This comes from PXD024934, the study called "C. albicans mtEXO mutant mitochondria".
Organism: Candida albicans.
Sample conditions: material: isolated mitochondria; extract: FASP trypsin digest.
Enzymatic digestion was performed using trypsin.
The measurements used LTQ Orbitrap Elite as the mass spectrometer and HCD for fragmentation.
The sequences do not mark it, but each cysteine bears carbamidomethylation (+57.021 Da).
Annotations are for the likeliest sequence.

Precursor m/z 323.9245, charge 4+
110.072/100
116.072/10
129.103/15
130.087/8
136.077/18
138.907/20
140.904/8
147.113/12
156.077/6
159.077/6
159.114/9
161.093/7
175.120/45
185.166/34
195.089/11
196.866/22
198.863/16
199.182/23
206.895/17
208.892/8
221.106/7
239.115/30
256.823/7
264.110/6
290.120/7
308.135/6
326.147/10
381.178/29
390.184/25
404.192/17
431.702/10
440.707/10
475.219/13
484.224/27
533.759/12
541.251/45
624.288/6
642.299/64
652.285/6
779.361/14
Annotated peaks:
m/z 175.120: y1 +R
m/z 404.192: y3 +ND
m/z 541.251: y4 +H
m/z 642.299: y5 +T
m/z 779.361: y6 +H
m/z 390.184: y6^2
m/z 440.707: y7^2 +T
m/z 484.224: y8^2 +S
m/z 533.759: y9^2 +V
m/z 624.288: y5-H2O
m/z 381.178: y6-H2O^2
m/z 431.702: y7-H2O^2
m/z 475.219: y8-H2O^2
m/z 199.182: a2
m/z 221.106: internal TH-H2O
m/z 239.115: internal TH
m/z 308.135: internal STH-H2O
m/z 326.147: internal STH
m/z 110.072: Imm-H
Possible sequences:
- IIVSTHTHNDR	99%
PTMs: none | Matched intensity: 66% | Bonds covered: 8 of 10 | Source protein: 2-isopropylmalate synthase (LEU4, Q5AB86) | Taxon: Candida albicans | Neutral mass: 1291.669 Da